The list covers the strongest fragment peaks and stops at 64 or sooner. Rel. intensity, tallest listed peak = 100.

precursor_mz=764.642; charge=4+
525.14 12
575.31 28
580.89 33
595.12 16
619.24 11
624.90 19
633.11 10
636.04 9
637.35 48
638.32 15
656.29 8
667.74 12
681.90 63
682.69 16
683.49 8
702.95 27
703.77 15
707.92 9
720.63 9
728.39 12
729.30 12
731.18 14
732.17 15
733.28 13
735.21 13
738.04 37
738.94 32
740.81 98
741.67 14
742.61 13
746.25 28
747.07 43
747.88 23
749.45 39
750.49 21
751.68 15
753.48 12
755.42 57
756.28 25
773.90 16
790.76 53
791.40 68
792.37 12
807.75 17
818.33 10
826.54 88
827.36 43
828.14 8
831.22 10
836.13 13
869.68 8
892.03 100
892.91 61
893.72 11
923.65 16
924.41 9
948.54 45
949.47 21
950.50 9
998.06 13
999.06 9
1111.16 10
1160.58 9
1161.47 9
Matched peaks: 619.24 b6-NH3; 681.90 y11^2; 702.95 b13^2; 740.81 y19^3; 749.45 b7; 750.49 b7+i; 755.42 y12^2; 773.90 b15^2; 790.76 y13^2; 826.54 y14^2; 892.03 y15^2; 923.65 y7 or y24^3; 948.54 y16^2; 998.06 y17^2; 1160.58 b11
Putative IDs:
1. TSVYNALSPQVLMAAFNVPEDIVHHFR [secure, 99%]
Modified residues: none
Chemical formula: C139H211N37O39S
Cleavages seen: 9 of 26
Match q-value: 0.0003
Residues whose order the peaks leave open: T1-L7, P9-Q10, N17-R27

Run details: The peptides come from proteins digested with trypsin. Fragmentation type: CID. The fragment scans are low resolution (about ±0.5 m/z).